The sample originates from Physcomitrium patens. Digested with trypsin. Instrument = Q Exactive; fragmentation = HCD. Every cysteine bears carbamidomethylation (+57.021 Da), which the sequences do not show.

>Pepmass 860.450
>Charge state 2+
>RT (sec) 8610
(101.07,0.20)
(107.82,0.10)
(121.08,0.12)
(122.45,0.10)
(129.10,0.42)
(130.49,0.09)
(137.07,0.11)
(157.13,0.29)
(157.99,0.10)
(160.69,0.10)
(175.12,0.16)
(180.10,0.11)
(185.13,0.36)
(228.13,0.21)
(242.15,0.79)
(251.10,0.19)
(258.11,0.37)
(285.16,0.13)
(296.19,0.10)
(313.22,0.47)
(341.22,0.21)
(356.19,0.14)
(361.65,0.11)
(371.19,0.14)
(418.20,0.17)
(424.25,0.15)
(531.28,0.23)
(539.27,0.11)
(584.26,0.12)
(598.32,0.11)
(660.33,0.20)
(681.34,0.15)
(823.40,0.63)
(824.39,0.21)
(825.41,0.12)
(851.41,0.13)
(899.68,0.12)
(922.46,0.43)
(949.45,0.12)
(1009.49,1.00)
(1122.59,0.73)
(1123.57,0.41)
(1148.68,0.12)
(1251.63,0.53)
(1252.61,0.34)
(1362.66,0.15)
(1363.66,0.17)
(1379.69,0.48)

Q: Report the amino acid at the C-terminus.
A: That is arginine (R).

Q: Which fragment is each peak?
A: 175.12: y1; 418.20: y3; 531.28: y4; 660.33: y5; 823.40: y6; 922.46: y7; 1009.49: y8; 1122.59: y9; 1251.63: y10; 1379.69: y11; 185.13: b2; 242.15: b3; 341.22: b4; 598.32: b6; 1362.66: y11-NH3; 681.34: y11-H2O^2; 157.13: a2; 313.22: a4; 228.13: int(VQ); 258.11: int(QE); 285.16: int(GVQ); 356.19: int(AGVQ); 371.19: int(QEL); 101.07: imm Q; 1363.66: y11-NH3 M+1

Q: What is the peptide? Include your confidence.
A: LAGVQELSVYEINER (0.99)

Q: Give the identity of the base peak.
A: That's y8 at m/z 1009.49, in other words the last 8 residues (SVYEINER), charge 1+.